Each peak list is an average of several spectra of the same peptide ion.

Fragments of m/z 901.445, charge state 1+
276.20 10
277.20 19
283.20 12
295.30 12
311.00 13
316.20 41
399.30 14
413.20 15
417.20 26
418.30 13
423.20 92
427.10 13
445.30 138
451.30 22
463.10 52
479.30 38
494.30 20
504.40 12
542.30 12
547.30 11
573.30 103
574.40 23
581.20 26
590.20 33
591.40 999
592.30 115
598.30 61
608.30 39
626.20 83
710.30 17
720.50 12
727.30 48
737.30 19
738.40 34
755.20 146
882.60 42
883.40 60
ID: YFPAFEK [very high]
Elemental formula: C46H60N8O11; Theoretical neutral mass: 900.4382 Da; Backbone bonds with an ion: 5 of 6; Order not shown by the fragments: Y1-F2
Fragment ions: 423.20 (y3) | 494.30 (y4) | 591.40 (y5) | 626.20 (b5) | 755.20 (b6) | 573.30 (y5-18) | 608.30 (b5-18) | 574.40 (y5-18 iso1) | 592.30 (y5 iso1)

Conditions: The biological source of the sample is Homo sapiens. For these spectra the fragmentation method was CID. Expect fragment mass errors of up to 0.5 m/z.